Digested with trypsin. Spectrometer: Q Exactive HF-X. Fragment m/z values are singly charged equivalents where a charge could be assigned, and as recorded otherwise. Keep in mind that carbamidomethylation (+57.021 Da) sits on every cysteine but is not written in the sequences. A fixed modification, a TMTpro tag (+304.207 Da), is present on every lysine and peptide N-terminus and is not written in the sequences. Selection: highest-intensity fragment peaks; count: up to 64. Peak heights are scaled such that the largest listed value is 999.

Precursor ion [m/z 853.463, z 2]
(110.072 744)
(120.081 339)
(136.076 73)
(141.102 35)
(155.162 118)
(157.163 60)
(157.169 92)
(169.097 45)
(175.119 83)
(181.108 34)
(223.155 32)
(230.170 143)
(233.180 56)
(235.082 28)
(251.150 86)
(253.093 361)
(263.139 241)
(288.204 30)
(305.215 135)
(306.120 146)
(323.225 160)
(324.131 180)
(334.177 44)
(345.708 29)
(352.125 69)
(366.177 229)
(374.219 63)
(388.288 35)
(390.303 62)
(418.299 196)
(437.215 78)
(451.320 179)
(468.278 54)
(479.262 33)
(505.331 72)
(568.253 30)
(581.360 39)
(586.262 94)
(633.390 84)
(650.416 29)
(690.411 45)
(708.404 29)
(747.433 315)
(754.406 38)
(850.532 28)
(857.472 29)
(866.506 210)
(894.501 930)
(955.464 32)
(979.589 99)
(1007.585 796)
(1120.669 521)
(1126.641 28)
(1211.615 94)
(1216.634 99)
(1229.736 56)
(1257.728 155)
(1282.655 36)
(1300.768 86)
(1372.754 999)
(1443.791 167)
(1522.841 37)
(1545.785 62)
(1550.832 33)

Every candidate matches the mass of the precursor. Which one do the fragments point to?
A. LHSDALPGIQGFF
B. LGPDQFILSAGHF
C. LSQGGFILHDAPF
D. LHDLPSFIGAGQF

C fits best.

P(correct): 99%
Assigned peaks:
110.072  imm H
120.081  imm F
141.102  internal AP-CO
169.097  internal AP
223.155  internal LH-CO
251.150  internal LH
253.093  internal HD
263.139  y2
305.215  tag ion
324.131  internal HDA
334.177  y3
366.177  internal LHD
390.303  a1
418.299  b1
437.215  internal LHDA
479.262  internal ILHD
505.331  b2
568.253  y5-H2O
586.262  y5
633.390  b3
690.411  b4
747.433  b5
866.506  a6
894.501  b6
979.589  a7
1007.585  b7
1120.669  b8
1229.736  a9
1257.728  b9
1372.754  b10
1443.791  b11
1522.841  b12-H2O